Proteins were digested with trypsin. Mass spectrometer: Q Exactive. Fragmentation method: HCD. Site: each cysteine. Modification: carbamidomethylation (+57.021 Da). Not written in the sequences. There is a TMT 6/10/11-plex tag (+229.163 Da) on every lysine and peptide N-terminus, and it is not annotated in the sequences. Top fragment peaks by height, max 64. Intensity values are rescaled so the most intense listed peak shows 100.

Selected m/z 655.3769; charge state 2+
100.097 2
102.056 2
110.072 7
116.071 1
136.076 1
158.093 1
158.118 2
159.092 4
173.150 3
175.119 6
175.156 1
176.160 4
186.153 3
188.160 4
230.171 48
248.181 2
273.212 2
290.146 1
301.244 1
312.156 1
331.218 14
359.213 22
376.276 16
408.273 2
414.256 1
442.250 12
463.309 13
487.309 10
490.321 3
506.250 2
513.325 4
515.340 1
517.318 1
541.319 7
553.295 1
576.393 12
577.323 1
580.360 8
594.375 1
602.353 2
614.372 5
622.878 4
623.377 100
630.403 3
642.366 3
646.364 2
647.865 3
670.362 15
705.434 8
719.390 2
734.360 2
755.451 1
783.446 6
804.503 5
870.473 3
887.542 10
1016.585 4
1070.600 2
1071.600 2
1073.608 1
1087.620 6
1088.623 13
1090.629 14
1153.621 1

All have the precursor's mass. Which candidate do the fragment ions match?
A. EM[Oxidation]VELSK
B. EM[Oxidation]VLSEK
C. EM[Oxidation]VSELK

Option A: EM[Oxidation]VELSK.

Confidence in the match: 0.99
Marked peaks:
y1: 376.276
y2: 463.309
y3: 576.393
y4: 705.434
y5: 804.503
b1: 359.213
b2: 506.250
b4: 734.360
y6-CH4SO: 887.542
b2-CH4SO: 442.250
b3-CH4SO: 541.319
b4-CH4SO: 670.362
b5-CH4SO: 783.446
b6-CH4SO: 870.473
a1: 331.218
a3: 577.323
precursor-CH4SO^2: 623.377
imm(E): 102.056
whole tag: 230.171